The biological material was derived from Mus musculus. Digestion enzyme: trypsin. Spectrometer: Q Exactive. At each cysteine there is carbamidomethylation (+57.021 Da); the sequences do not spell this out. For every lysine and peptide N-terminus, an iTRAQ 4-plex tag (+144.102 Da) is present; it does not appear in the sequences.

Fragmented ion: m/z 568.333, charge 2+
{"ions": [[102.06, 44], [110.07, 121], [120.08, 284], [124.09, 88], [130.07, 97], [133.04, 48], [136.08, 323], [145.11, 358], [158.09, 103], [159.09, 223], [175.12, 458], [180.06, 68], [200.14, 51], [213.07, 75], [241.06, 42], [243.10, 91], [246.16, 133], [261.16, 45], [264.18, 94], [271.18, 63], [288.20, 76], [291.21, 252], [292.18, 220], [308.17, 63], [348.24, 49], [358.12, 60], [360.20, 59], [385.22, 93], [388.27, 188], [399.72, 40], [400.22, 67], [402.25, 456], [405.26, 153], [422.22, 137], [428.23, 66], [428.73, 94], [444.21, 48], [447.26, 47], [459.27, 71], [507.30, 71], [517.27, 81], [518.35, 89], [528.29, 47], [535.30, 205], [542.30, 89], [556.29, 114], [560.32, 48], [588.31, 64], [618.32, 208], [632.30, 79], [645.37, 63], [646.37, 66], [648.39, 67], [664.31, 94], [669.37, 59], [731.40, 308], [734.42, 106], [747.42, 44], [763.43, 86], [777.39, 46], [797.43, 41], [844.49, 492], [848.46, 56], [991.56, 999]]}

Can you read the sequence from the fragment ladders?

Precursor record: m/z 568.333 | charge 2+ | neutral mass 1134.651 Da.

y series | from C-terminus | start H2O + H+ (19.018):
y1 175.12: +156.10 = R
y2 288.20: +113.08 = L/I
y3 402.25: +114.05 = N
y4 517.27: +115.02 = D
y5 618.32: +101.05 = T
y6 731.40: +113.08 = L/I
y7 844.49: +113.09 = L/I
Remainder from the last y ion to MH+: 291.17 = F with the terminal +144.10

The b ladder begins at 1.007 (a proton) and is read from the N-terminus:
b1 292.18: +291.17 = F with the terminal +144.10
b2 405.26: +113.08 = L/I
b3 518.35: +113.09 = L/I
b5 734.42: +216.07 = a gap consistent with D + T, or E + S
b6 848.46: +114.04 = N
How far from the last b ion to MH+ minus water? 269.19 = a gap consistent with L/I + R

Calculated mass 1134.652 Da; matched peptide FLLTDNLR. The masses do not tell L from I, so that choice is not read from the ladders.

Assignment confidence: confident, 99%
Matched peaks:
120.08 imm. F
145.11 cleaved tag
158.09 y1-NH3
175.12 y1
264.18 a1
271.18 y2-NH3
288.20 y2
292.18 b1
385.22 y3-NH3
402.25 y3
405.26 b2
444.21 int LTDN
517.27 y4
518.35 b3
618.32 y5
731.40 y6
734.42 b5
844.49 y7
848.46 b6